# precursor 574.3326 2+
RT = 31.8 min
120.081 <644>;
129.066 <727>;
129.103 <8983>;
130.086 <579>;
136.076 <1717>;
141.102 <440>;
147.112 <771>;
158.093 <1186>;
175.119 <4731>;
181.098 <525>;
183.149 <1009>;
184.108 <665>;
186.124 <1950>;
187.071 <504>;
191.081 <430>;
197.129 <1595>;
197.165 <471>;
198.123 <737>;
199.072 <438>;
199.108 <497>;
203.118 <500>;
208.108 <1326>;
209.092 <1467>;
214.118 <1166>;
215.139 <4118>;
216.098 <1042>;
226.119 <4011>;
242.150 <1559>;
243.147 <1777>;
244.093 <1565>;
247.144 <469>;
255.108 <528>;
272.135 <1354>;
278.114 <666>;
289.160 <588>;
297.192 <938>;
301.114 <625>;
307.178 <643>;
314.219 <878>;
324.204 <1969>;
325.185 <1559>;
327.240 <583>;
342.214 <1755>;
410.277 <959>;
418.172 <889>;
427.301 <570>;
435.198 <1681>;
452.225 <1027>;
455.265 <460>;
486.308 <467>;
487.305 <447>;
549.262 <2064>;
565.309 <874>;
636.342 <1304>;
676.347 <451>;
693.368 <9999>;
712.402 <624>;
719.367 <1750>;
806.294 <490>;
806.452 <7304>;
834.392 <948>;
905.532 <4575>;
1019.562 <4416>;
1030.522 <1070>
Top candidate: KNVIGAIYNR (99%)
PTMs: none; Chemical formula: C51H86N16O14; Calculated monoisotopic mass: 1146.6509 Da; Precursor mass error: -0.3 ppm; Bond coverage: 9 of 9; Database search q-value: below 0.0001
Peak labels:
- 129.066: int. GA
- 136.076: imm. Y
- 158.093: y1-NH3
- 175.119: y1
- 186.124: int. NV-CO
- 214.118: int. NV
- 226.119: b2-NH3
- 242.150: int. IGA
- 243.147: b2
- 272.135: y2-NH3
- 278.114: int. YN
- 289.160: y2
- 314.219: a3
- 324.204: b3-H2O
- 325.185: b3-NH3
- 342.214: b3
- 435.198: y3-NH3
- 452.225: y3
- 565.309: y4
- 636.342: y5
- 676.347: y6-NH3
- 693.368: y6
- 806.452: y7
- 1019.562: y9

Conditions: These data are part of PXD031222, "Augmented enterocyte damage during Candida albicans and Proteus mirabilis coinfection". Organisms in this study: Candida albicans and Proteus mirabilis HI4320. The sample was digested using trypsin. The instrument used was Q Exactive HF.